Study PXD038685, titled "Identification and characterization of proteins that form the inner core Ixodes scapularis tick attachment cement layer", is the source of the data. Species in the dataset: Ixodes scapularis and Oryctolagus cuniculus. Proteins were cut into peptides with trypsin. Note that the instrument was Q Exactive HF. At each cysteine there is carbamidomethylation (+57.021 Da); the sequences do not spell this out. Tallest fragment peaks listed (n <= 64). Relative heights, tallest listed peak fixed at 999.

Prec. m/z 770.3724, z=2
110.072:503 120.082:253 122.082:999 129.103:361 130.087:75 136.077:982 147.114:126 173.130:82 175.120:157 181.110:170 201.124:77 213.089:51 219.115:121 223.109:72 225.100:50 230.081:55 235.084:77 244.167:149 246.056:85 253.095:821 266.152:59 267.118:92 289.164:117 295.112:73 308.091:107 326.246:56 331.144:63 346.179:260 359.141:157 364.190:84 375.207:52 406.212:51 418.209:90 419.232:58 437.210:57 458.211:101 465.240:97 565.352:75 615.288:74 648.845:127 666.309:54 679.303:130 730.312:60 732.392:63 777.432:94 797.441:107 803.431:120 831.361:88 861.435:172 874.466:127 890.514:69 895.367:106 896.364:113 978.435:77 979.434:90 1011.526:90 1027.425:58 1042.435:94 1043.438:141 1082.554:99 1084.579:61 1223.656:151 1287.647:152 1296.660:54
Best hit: HDPSELPWAM(ox)NVK, highly likely, 85%
PTMs: oxidation on M10
Bonds covered: 3 of 12
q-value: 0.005
Neutral mass: 1538.730 Da
Fragment matches: 253.095 = b2; 110.072 = imm(H); 129.103 = y1-18; 861.435 = y7; 1287.647 = y11; 1223.656 = y11-64; 679.303 = b6; 147.114 = y1; 797.441 = y7-64; 235.084 = b2-18; 130.087 = y1-17; 225.100 = a2
Apparently also in the isolation window: LSYMFTDM(ox)NEGGR/2 at m/z 768.83, with 175.120 = y1; 201.124 = b2; 289.164 = y3; 364.190 = b3; 418.209 = y4; 895.367 = y8; 1042.435 = y9